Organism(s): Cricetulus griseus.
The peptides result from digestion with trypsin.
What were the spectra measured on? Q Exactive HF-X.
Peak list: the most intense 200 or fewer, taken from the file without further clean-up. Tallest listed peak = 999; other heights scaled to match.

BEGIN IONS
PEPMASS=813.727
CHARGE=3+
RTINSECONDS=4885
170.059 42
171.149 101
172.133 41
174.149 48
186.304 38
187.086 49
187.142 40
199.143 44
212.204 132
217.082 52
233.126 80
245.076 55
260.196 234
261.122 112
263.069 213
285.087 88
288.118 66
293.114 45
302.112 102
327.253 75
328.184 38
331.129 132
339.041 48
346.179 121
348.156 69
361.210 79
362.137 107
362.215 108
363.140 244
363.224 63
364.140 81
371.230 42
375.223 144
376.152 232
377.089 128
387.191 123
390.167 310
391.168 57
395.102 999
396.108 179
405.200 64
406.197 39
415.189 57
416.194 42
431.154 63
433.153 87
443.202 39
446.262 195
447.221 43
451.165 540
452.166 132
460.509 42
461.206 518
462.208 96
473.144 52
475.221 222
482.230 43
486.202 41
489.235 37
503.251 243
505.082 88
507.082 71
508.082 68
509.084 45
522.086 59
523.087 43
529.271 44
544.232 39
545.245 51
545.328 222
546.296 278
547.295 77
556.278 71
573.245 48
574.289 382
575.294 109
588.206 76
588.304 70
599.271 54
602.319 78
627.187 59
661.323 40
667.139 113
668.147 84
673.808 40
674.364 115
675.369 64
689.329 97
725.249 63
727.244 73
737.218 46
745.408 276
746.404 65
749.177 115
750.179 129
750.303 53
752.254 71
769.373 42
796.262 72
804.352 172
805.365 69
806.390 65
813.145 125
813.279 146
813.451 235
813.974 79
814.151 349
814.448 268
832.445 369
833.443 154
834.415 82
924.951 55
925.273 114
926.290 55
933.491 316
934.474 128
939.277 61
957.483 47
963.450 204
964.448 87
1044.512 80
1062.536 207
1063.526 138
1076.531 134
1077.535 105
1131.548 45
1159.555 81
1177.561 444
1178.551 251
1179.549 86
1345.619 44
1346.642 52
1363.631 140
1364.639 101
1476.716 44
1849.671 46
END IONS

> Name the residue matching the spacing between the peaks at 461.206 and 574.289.
Gap: 113.083 | Match: leucine or isoleucine (L/I) | Residue mass: 113.084

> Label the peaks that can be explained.
171.149 -> a2, 199.143 -> b2, 260.196 -> y2, 288.118 -> internal SAE, 346.179 -> b3, 362.137 -> internal VM[Oxidation]D, 375.223 -> y3, 376.152 -> internal M[Oxidation]DI, 390.167 -> internal PYE, 391.168 -> internal PYE 13C, 406.197 -> internal YEL, 431.154 -> internal WN[Deamidated]E, 433.153 -> internal N[Deamidated]ETS, 443.202 -> b4-H2O, 446.262 -> y4, 461.206 -> b4, 462.208 -> b4 13C, 475.221 -> internal VM[Oxidation]DI, 489.235 -> internal DIPY, 503.251 -> internal IPYE, 545.328 -> y5, 546.296 -> a5, 547.295 -> a5 13C, 556.278 -> b5-H2O, 574.289 -> b5, 575.294 -> b5 13C, 673.808 -> y12-NH3++, 674.364 -> y6, 675.369 -> y6 13C, 689.329 -> internal PYELW, 745.408 -> y7, 746.404 -> y7 13C, 804.352 -> internal PYELWN[Deamidated], 832.445 -> y8, 833.443 -> y8 13C, 834.415 -> b7, 933.491 -> y9, 963.450 -> b8, 964.448 -> b8 13C, 1044.512 -> y10-H2O, 1062.536 -> y10, 1076.531 -> b9, 1077.535 -> b9 13C, 1159.555 -> y11-H2O, 1177.561 -> y11, 1345.619 -> y12-H2O, 1363.631 -> y12, 1364.639 -> y12 13C, 1476.716 -> y13

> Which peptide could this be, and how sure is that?
1) VVM[Oxidation]DIPYELWN[Deamidated]ETSAEVADLK (confidence 99%)